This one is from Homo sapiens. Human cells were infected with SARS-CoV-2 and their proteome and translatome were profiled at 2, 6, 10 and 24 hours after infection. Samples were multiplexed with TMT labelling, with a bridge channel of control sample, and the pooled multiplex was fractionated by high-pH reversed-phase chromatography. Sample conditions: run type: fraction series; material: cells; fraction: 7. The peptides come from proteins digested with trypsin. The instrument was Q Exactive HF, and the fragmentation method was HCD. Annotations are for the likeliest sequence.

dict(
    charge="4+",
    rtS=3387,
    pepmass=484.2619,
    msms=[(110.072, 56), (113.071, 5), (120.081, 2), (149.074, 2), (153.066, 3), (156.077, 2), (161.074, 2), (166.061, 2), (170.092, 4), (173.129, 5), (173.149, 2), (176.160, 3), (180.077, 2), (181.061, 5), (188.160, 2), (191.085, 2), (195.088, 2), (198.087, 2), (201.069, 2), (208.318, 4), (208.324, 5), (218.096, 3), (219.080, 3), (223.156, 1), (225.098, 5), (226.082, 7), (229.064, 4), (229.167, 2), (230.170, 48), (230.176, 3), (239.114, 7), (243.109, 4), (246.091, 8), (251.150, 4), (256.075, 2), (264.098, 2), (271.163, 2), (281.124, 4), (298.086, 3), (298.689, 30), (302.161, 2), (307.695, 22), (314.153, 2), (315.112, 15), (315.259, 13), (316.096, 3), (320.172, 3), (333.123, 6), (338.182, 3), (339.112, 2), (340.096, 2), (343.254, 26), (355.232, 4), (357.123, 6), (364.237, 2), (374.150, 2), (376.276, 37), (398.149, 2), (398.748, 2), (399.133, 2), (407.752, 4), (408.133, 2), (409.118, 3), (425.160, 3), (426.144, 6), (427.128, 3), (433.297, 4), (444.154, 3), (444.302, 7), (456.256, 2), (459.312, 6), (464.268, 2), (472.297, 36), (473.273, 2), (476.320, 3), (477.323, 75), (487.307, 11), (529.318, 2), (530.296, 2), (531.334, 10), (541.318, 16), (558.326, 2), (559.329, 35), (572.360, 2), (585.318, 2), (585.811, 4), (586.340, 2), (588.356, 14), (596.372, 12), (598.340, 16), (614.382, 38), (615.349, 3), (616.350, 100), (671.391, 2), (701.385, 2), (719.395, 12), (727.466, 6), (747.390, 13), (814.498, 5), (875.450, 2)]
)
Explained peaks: y1 (376.276), y2 (477.323), y3 (614.382), y3^2 (307.695), y4 (727.466), y4^2 (364.237), y5 (814.498), y5^2 (407.752), y6^2 (473.273), y7^2 (530.296), b1 (343.254), b2 (472.297), b3 (559.329), b4 (616.350), b5 (747.390), b6 (875.450), y2-H2O (459.312), y3-H2O (596.372), y3-H2O^2 (298.689), y4-H2O^2 (355.232), y5-H2O^2 (398.748), y6-H2O^2 (464.268), y8-H2O^2 (585.318), y8-NH3^2 (585.811), b3-H2O (541.318), b4-H2O (598.340), a1 (315.259), a2 (444.302), a3 (531.334), a4 (588.356), a5 (719.395), internal MS-CO (191.085), internal MS-H2O (201.069), internal NM-CO (218.096), internal MS (219.080), internal IH-CO (223.156), internal HT (239.114), internal QN (243.109), internal NM (246.091), internal IH (251.150), internal NMS-H2O (315.112), internal SIH-H2O (320.172), internal NMS (333.123), internal SIH (338.182), internal MQN (374.150), imm(H) (110.072), whole tag (230.170)
Putative IDs:
#1 (tmt)-LESGMQNMSIHTK(tmt) (99%)
Error: +0.9 ppm
Bond coverage: 12 of 12
Protein: Keratin, type II cytoskeletal 8 (KRT8, P05787)
Location: 402-414
Taxon: Homo sapiens
Precursor neutral mass: 1933.018 Da
Residues whose order the peaks leave open: none